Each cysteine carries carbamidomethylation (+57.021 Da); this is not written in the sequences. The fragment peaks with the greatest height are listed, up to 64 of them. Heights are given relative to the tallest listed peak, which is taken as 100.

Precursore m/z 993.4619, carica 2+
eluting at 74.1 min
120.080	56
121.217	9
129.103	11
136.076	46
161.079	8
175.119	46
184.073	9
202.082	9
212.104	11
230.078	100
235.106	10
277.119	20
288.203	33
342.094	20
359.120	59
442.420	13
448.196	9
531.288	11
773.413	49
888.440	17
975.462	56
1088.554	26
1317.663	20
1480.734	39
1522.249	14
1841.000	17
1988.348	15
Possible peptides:
- NDEFYTQLSDIENELR [99%]
PTMs: none
Elemental formula: C85H128N22O33
Error: +3.9 ppm
Intensity explained: 83%
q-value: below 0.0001
Precursor neutral mass: 1984.909 Da
Fragment matches:
120.080	56 [F immonium]
121.217	9 [unknown]
129.103	11 [unknown]
136.076	46 [Y immonium]
161.079	8 [unknown]
175.119	46 [y1]
184.073	9 [unknown]
202.082	9 [a2]
212.104	11 [unknown]
230.078	100 [b2]
235.106	10 [unknown]
277.119	20 [internal EF]
288.203	33 [y2]
342.094	20 [b3-NH3]
359.120	59 [b3]
442.420	13 [unknown]
448.196	9 [unknown]
531.288	11 [y4]
773.413	49 [y6]
888.440	17 [y7]
975.462	56 [y8]
1088.554	26 [y9]
1317.663	20 [y11]
1480.734	39 [y12]
1522.249	14 [unknown]
1841.000	17 [unknown]
1988.348	15 [unknown]

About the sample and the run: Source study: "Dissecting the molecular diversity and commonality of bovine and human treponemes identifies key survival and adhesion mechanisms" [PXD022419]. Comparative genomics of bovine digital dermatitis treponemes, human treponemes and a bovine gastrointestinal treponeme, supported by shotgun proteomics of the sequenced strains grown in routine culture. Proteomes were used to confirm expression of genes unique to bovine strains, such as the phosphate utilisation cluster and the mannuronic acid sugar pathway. Sample details: material: cell pellet. Protein digestion was performed with trypsin. Instrument: Q Exactive.